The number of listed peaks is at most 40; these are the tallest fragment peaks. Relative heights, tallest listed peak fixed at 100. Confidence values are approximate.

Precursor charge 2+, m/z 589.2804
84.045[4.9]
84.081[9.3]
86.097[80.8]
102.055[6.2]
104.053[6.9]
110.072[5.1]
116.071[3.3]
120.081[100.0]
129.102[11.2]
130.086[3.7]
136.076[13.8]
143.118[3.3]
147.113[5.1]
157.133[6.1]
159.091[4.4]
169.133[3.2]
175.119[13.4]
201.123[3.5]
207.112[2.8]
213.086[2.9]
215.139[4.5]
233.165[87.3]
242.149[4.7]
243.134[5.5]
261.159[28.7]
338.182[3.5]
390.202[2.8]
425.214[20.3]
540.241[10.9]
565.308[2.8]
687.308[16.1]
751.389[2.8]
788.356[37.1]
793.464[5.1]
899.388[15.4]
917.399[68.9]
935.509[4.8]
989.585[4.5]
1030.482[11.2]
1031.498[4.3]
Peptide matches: {"FLETFDSYR": "99%"}
Mods: none
Formula: C55H76N12O17
Intensity explained: 84%
Backbone bonds with an ion: 8 of 8
Peak labels:
- 120.081: immonium F
- 233.165: a2
- 86.097: immonium L/I
- 917.399: y7
- 788.356: y6
- 261.159: b2
- 425.214: y3
- 687.308: y5
- 899.388: y7-H2O
- 136.076: immonium Y
- 175.119: y1
- 1030.482: y8
- 540.241: y4
- 102.055: immonium E
- 243.134: internal LE
- 84.045: immonium E-H2O
- 215.139: internal LE-CO
- 338.182: y2
- 390.202: b3

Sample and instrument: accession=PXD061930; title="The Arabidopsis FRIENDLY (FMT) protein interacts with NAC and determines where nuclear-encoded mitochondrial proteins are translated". Taxon: Arabidopsis thaliana. Sample details: material: seedlings; time: 8 days growth, 6 h biotin labelling; medium: liquid medium; extract: streptavidin-purified biotinylated proteins, on-bead trypsin digest. Peptides were produced with trypsin as the protease. Tandem mass spectra were obtained on Q Exactive Plus.